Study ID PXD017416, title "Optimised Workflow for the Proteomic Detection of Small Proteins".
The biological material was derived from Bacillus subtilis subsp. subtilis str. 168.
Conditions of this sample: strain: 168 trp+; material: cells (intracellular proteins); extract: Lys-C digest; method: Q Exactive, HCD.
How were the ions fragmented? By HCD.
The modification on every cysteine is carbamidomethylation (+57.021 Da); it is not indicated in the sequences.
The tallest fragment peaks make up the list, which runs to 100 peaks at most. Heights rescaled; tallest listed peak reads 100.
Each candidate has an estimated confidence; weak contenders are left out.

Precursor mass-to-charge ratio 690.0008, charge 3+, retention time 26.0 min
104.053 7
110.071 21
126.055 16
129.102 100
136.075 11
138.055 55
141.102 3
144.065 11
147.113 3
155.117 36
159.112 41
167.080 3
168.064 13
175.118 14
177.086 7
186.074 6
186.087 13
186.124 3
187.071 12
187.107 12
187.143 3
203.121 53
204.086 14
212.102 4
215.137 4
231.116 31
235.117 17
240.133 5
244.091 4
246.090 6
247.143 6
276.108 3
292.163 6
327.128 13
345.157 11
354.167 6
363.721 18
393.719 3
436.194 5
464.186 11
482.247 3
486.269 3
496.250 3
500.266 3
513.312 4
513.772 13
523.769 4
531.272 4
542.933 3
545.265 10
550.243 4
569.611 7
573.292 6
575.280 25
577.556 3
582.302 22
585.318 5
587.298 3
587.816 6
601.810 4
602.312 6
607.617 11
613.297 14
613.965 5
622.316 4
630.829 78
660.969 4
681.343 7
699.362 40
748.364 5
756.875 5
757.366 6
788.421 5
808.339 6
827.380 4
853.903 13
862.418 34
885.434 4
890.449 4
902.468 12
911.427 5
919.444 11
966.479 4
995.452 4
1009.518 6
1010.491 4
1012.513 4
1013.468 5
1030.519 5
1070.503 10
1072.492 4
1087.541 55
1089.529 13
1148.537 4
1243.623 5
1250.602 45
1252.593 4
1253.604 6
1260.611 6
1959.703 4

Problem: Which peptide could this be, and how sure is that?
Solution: VMNPNDHPHGGGEGRAPIGR - 0.99

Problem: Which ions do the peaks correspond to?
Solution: [(104.053, "imm M"), (110.071, "imm H"), (175.118, "y1+"), (203.121, "a2+"), (231.116, "b2+"), (244.091, "internal-GGE"), (327.128, "internal-PND"), (345.157, "b3+"), (363.721, "y7++"), (464.186, "internal-PNDH"), (513.312, "y5+"), (513.772, "y11++"), (550.243, "b10++"), (573.292, "y12-H2O++"), (575.280, "y17+++"), (582.302, "y12++"), (613.297, "y18+++"), (622.316, "y13-NH3++"), (630.829, "y13++"), (699.362, "y14++"), (748.364, "y15-NH3++"), (756.875, "y15++"), (808.339, "b7+"), (853.903, "y17-NH3++"), (862.418, "y17++"), (919.444, "y18++"), (1009.518, "y11-NH3+"), (1243.623, "y13-NH3+")]